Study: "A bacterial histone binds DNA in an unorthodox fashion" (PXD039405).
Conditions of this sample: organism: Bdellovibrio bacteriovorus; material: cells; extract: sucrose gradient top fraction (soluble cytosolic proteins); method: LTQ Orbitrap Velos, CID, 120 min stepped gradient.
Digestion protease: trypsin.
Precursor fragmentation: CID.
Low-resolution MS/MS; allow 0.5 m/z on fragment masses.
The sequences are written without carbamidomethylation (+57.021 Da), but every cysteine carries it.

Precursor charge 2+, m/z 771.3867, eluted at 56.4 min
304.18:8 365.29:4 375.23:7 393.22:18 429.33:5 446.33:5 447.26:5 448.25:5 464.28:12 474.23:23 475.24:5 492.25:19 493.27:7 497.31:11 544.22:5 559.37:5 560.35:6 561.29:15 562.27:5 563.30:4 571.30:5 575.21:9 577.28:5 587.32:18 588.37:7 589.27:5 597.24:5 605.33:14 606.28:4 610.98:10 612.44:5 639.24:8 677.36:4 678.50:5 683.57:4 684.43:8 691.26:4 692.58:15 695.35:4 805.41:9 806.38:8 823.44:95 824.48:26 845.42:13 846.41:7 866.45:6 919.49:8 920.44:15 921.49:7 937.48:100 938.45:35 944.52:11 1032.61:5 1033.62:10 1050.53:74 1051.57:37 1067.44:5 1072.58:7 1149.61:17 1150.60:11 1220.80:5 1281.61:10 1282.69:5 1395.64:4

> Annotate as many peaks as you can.
497.31: y4+
612.44: y5+ +D
823.44: y7+ +PN
937.48: y8+ +N
1050.53: y9+ +I
1149.61: y10+ +V
575.21: y10++
610.98: y11++ +A
692.58: y12++ +Y
393.22: b4+
492.25: b5+ +V
605.33: b6+ +I
1281.61: b12+
1395.64: b13+ +N
805.41: y7-H2O+
919.49: y8-H2O+
920.44: y8-NH3+
1032.61: y9-H2O+
304.18: b3-H2O+
375.23: b4-H2O+
474.23: b5-H2O+
587.32: b6-H2O+
365.29: a4+
464.28: a5+
577.28: a6+
493.27: b5+ isotope
588.37: b6-H2O+ isotope
606.28: b6+ isotope
824.48: y7+ isotope
921.49: y8-NH3+ isotope
938.45: y8+ isotope
1051.57: y9+ isotope
1150.60: y10+ isotope
1282.69: b12+ isotope

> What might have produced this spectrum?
{"GTYAVINPNDHVNK": "near certain"}

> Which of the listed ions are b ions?
b4, b5, b6, b12 and b13.